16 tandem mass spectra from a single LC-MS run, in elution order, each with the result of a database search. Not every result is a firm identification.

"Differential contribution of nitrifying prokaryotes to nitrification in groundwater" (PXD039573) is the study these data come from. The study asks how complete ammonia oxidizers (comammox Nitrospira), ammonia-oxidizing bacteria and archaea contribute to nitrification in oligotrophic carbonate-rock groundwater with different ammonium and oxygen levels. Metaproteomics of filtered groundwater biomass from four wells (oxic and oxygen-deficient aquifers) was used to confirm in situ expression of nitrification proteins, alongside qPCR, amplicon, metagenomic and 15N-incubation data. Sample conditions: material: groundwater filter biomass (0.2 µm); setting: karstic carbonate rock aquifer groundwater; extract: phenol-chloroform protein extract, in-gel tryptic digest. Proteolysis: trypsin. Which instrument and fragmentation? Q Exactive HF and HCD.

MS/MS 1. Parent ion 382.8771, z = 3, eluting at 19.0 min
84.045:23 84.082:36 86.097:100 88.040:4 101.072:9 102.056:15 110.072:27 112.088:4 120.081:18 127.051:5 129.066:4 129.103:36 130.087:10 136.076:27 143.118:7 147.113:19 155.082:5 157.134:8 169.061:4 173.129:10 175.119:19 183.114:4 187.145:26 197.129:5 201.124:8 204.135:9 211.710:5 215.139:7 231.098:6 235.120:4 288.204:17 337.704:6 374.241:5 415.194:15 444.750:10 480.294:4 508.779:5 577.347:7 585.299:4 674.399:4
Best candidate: REELGSTGIGK, 90%
Peak assignments: 84.05 imm(E-H2O) | 84.08 imm(K-NH3) | 86.10 imm(L/I) | 102.06 imm(E) | 112.09 imm(R-NH3) | 129.10 y1-H2O | 130.09 y1-NH3 | 147.11 y1 | 204.14 y2 | 374.24 y4 | 415.19 b3 | 585.30 b5

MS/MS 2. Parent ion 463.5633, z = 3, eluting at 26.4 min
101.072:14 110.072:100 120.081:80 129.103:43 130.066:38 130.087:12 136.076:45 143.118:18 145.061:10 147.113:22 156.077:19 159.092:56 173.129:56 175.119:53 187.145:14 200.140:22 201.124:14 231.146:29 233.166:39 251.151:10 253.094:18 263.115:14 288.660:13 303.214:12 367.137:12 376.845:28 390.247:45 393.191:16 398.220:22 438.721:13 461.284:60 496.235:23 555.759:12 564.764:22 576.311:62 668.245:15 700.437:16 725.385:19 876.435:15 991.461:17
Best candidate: FLHDGGWDASKR, 99%
Peak assignments: 110.07 imm(H) | 120.08 imm(F) | 159.09 imm(W) | 175.12 y1 | 231.15 y4 2+ | 233.17 a2 | 251.15 int LH | 253.09 int HD | 288.66 y5 2+ | 303.21 y2 | 367.14 int HDGG | 376.85 y10 3+ | 390.25 y3 | 398.22 b3 | 438.72 y8 2+ | 461.28 y4 | 496.24 y9 2+ | 555.76 y10-H2O 2+ | 564.76 y10 2+ | 576.31 y5 | 876.44 y8 | 991.46 y9

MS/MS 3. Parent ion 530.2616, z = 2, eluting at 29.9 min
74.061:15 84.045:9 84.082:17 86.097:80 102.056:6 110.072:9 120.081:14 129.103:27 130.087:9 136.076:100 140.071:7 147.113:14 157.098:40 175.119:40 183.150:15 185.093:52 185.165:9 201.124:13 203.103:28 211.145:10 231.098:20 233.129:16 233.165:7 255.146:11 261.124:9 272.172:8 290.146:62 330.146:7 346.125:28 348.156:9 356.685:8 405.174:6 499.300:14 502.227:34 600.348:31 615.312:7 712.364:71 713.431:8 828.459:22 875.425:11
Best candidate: SPYPLPDDR, 99%
Peak assignments: 86.10 imm(L/I) | 136.08 imm(Y) | 157.10 a2 | 175.12 y1 | 183.15 int PL-CO | 185.09 b2 | 211.15 int PL | 233.13 int PY-CO | 261.12 int PY | 290.15 y2 | 330.15 b3-H2O | 348.16 b3 | 356.69 y6 2+ | 405.17 y3 | 502.23 y4 | 615.31 y5 | 712.36 y6 | 875.43 y7
Probably co-isolated: TEDITGGLPR [z=2] - 231.10 b2 | 272.17 y2 | 346.13 b3 | 499.30 y5 | 600.35 y6 | 713.43 y7 | 828.46 y8

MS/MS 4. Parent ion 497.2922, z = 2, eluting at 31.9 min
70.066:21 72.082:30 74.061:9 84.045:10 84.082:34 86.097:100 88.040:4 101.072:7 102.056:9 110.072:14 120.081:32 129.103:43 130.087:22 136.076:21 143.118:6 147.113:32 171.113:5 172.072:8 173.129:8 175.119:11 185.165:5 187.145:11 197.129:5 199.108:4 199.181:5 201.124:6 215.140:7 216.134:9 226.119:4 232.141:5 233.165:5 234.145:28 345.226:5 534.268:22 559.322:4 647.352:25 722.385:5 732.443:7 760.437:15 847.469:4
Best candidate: YRVDLLSK, 80%; something else, 20%
Peak assignments: 72.08 imm(V) | 84.08 imm(K-NH3) | 86.10 imm(L/I) | 88.04 imm(D) | 129.10 y1-H2O | 130.09 y1-NH3 | 136.08 imm(Y) | 147.11 y1 | 173.13 int LS-CO | 201.12 int LS | 216.13 y2-H2O | 234.15 y2 | 534.27 b4 | 647.35 b5 | 732.44 a6 | 760.44 b6 | 847.47 b7

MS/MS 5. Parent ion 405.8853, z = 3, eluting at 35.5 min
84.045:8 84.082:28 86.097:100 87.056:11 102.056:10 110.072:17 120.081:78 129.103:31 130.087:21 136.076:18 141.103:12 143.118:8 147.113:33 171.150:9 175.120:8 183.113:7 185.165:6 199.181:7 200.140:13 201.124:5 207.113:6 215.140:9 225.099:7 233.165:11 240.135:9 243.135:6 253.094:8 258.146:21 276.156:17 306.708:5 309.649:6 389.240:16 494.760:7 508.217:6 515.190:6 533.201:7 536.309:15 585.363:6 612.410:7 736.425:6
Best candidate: NLDHSIFIEK, 99%
Peak assignments: 84.05 imm(E-H2O) | 84.08 imm(K-NH3) | 86.10 imm(L/I) | 87.06 a1 | 102.06 imm(E) | 110.07 imm(H) | 120.08 imm(F) | 129.10 y1-H2O | 130.09 y1-NH3 | 147.11 y1 | 183.11 int SI-H2O | 200.14 a2 | 201.12 int SI | 215.14 int IE-CO | 225.10 int HS | 243.14 int IE | 253.09 int DH | 258.15 y2-H2O | 276.16 y2 | 389.24 y3 | 494.76 y8 2+ | 536.31 y4 | 736.43 y6

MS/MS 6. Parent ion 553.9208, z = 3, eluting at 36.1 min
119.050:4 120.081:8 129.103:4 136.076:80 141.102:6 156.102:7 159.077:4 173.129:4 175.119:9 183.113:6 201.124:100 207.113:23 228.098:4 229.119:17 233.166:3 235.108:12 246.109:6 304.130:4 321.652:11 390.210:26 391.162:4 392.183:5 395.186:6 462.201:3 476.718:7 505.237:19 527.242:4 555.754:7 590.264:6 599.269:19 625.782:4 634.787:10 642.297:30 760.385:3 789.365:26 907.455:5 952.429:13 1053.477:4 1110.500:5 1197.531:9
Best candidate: DIYASGTYFHDGSAR, 99%
Peak assignments: 120.08 imm(F) | 136.08 imm(Y) | 159.08 int AS | 175.12 y1 | 201.12 a2 | 207.11 int YA-CO | 228.10 int SGT-H2O | 229.12 b2 | 235.11 int YA | 246.11 int SGT | 321.65 y6 2+ | 390.21 y4 | 392.18 b3 | 395.19 y7 2+ | 476.72 y8 2+ | 505.24 y5 | 527.24 y9 2+ | 555.75 y10 2+ | 590.26 y11-H2O 2+ | 599.27 y11 2+ | 625.78 y12-H2O 2+ | 634.79 y12 2+ | 642.30 y6 | 789.37 y7 | 952.43 y8 | 1053.48 y9 | 1110.50 y10 | 1197.53 y11

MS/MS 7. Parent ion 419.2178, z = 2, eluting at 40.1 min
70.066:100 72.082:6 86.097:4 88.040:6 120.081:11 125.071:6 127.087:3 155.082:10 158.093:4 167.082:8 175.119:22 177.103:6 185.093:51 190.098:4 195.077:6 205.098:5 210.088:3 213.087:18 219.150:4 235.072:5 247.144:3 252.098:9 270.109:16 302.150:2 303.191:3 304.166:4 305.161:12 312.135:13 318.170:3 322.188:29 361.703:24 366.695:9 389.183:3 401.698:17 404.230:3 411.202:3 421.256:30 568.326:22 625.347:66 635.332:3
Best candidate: DPGFVFR, 99%
Peak assignments: 70.07 imm(P) | 72.08 imm(V) | 88.04 a1 | 120.08 imm(F) | 127.09 int PG-CO | 155.08 int PG | 158.09 y1-NH3 | 175.12 y1 | 177.10 int GF-CO | 185.09 a2 | 195.08 b2-H2O | 205.10 int GF | 213.09 b2 | 219.15 int FV-CO | 247.14 int FV | 252.10 b3-H2O | 270.11 b3 | 302.15 int PGF | 304.17 int GFV | 305.16 y2-NH3 | 322.19 y2 | 361.70 y6 2+ | 404.23 y3-NH3 | 421.26 y3 | 568.33 y4 | 625.35 y5

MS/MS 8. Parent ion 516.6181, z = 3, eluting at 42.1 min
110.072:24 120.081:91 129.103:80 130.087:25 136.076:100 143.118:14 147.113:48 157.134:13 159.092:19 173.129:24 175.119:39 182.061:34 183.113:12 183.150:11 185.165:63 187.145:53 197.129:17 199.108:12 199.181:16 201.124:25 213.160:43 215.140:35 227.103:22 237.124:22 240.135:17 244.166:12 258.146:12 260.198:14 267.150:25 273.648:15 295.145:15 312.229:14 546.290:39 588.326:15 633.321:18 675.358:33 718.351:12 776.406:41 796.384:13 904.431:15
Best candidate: LVVITPEYSPSSQK, 90%
Peak assignments: 129.10 y1-H2O | 130.09 y1-NH3 | 136.08 imm(Y) | 147.11 y1 | 185.17 a2 | 213.16 b2 | 258.15 y2-NH3 | 273.65 y5 2+ | 312.23 b3 | 546.29 y5 | 633.32 y6 | 796.38 y7

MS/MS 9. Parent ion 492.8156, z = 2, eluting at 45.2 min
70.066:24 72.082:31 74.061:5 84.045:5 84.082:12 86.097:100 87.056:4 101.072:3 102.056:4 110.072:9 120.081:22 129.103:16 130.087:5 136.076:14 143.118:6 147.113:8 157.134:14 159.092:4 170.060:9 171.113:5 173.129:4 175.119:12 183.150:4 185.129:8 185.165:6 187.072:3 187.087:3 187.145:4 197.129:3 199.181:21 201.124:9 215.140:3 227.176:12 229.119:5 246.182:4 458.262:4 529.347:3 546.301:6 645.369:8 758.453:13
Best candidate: LLLVNLSGR, 70%; something else, 30%
Peak assignments: 72.08 imm(V) | 86.10 imm(L/I) | 87.06 imm(N) | 173.13 int LS-CO | 175.12 y1 | 199.18 a2 | 201.12 int LS | 227.18 b2 | 546.30 y5 | 645.37 y6 | 758.45 y7

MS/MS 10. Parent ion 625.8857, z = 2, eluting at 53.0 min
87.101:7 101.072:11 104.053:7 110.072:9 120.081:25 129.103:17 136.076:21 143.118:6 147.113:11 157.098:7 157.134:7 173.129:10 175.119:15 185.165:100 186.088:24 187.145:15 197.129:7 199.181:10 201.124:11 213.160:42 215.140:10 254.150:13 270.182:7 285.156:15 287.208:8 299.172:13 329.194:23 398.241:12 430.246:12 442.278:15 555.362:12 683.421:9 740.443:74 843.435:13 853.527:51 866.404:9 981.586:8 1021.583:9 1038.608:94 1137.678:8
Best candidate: IVGQLGQILGPR, 99%
Peak assignments: 101.07 imm(Q) | 129.10 int VG-CO | 157.10 int VG | 175.12 y1 | 185.17 a2 | 186.09 int GQ | 213.16 b2 | 270.18 b3 | 285.16 int VGQ | 299.17 int GQL | 329.19 y3 | 398.24 b4 | 442.28 y4 | 555.36 y5 | 683.42 y6 | 740.44 y7 | 853.53 y8 | 981.59 y9 | 1021.58 y10-NH3 | 1038.61 y10 | 1137.68 y11

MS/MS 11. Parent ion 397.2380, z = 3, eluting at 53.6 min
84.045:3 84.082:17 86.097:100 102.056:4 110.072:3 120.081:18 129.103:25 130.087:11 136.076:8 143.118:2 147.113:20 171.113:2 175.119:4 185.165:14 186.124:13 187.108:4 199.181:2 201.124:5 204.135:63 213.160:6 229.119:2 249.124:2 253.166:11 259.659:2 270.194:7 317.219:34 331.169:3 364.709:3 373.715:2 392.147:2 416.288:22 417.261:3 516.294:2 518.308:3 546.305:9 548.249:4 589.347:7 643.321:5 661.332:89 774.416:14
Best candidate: IRFEDIVIGK, 99%
Peak assignments: 84.05 imm(E-H2O) | 84.08 imm(K-NH3) | 86.10 imm(L/I) | 102.06 imm(E) | 120.08 imm(F) | 129.10 y1-H2O | 130.09 y1-NH3 | 143.12 int IG-CO | 147.11 y1 | 171.11 int IG | 185.17 int IV-CO | 186.12 y2-H2O | 187.11 y2-NH3 | 201.12 int DI-CO | 204.14 y2 | 213.16 int IV | 229.12 int DI | 253.17 b2-NH3 | 270.19 b2 | 317.22 y3 | 331.17 b5 2+ | 392.15 int FED | 416.29 y4 | 417.26 b3 | 518.31 a4 | 546.31 b4 | 548.25 int RFED | 643.32 b5-H2O | 661.33 b5 | 774.42 b6

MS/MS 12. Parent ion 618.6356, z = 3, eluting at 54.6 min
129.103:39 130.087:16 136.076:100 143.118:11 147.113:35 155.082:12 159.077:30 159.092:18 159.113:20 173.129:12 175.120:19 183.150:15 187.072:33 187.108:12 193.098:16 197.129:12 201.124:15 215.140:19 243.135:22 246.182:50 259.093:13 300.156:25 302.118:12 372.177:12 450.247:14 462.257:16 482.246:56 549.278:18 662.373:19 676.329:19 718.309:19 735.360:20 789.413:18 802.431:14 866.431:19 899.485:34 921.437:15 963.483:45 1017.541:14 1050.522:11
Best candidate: DALEELGYPGM[+15.9949]TVTDVK, 99%
Peak assignments: 129.10 y1-H2O | 130.09 y1-NH3 | 136.08 imm(Y) | 147.11 y1 | 155.08 int PG | 159.08 a2 | 173.13 int TV-CO | 187.07 b2 | 201.12 int TV | 215.14 int LE-CO | 243.14 int LE | 246.18 y2 | 259.09 int EE | 300.16 b3 | 302.12 int PGM[+15.9949] | 372.18 int LEE | 450.25 y9-CH4SO 2+ | 462.26 y4 | 482.25 y9 2+ | 662.37 y6 | 802.43 y8-CH4SO | 866.43 y8 | 899.49 y9-CH4SO | 963.48 y9

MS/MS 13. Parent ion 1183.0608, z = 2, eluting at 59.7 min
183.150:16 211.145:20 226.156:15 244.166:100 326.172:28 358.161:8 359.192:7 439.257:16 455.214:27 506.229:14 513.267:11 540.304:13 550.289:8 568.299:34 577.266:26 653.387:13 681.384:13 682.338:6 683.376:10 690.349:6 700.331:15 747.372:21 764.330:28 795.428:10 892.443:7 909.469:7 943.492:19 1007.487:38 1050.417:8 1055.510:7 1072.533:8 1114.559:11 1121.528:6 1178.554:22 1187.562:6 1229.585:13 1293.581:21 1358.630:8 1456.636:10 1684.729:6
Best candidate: LPLDELNNYDGNPYGLAM[+15.9949]DPK, 98%
Peak assignments: 183.15 a2 | 211.15 b2 | 226.16 y2-H2O | 244.17 y2 | 326.17 int PLD | 358.16 int LDE | 359.19 y3 | 439.26 b4 | 455.21 int PLDE | 506.23 y4 | 513.27 y5-CH4SO | 540.30 a5 | 550.29 b5-H2O | 568.30 b5 | 577.27 y5 | 653.39 a6 | 681.38 b6 | 682.34 int PLDELN | 683.38 y7-CH4SO | 690.35 y6 | 747.37 y7 | 795.43 b7 | 892.44 b8-NH3 | 909.47 b8 | 943.49 y9-CH4SO | 1007.49 y9 | 1055.51 b9-NH3 | 1072.53 b9 | 1114.56 y11-CH4SO | 1121.53 y10 | 1178.55 y11 | 1187.56 b10 | 1229.59 y12-CH4SO | 1293.58 y12 | 1358.63 b12 | 1456.64 y13 | 1684.73 y15

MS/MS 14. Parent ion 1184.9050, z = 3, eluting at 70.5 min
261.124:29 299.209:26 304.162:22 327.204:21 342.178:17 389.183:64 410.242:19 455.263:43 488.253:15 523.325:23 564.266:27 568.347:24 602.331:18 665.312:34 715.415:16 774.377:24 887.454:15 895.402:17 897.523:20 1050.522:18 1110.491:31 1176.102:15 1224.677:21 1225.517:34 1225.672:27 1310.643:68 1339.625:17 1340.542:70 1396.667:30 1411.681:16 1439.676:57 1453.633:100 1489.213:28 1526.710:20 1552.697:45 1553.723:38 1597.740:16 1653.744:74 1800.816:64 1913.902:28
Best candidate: IIGYQYVEDDGSVVTSQTADTPYYIQNLDER, 90%
Peak assignments: 304.16 y2 | 774.38 y6 | 887.45 y7 | 1050.52 y8 | 1310.64 y10 | 1411.68 y11 | 1439.68 b13 | 1526.71 y12 | 1553.72 y27 2+ | 1597.74 y13 | 1913.90 y16

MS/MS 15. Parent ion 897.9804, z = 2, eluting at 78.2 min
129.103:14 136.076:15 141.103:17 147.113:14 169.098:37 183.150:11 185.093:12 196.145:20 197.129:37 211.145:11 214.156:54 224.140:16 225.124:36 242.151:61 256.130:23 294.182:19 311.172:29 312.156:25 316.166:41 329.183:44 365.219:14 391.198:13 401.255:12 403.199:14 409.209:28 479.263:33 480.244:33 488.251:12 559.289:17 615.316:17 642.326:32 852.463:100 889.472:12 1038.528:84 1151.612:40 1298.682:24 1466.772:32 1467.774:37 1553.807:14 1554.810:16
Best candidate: QLSPAFLGEPIYNAFK, 99%
Peak assignments: 129.10 y1-H2O | 136.08 imm(Y) | 141.10 int PA-CO | 147.11 y1 | 169.10 int PA | 183.15 int PI-CO | 185.09 int SP | 211.15 int PI | 214.16 a2 | 224.14 b2-H2O | 225.12 b2-NH3 | 242.15 b2 | 256.13 int SPA | 294.18 y2 | 311.17 b3-H2O | 312.16 b3-NH3 | 316.17 int PAF | 329.18 b3 | 365.22 y3 | 391.20 int IYN | 403.20 int SPAF | 409.21 b4-NH3 | 479.26 y4 | 480.24 b5-NH3 | 488.25 int PIYN | 559.29 int PIYNA | 615.32 int PAFLGE | 642.33 y5 | 852.46 y7 | 889.47 p-NH3 2+ | 1038.53 y9 | 1151.61 y10 | 1298.68 y11 | 1466.77 y13 | 1467.77 y13 M+1 | 1553.81 y14 | 1554.81 y14 M+1

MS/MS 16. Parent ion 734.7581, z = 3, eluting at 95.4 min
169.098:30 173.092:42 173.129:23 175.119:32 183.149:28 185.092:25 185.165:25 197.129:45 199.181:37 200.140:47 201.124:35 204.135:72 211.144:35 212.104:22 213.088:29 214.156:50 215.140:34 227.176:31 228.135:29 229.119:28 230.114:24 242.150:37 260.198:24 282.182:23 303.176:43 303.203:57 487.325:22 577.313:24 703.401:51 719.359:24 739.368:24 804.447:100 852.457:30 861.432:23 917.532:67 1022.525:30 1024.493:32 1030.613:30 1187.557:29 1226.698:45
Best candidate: unidentified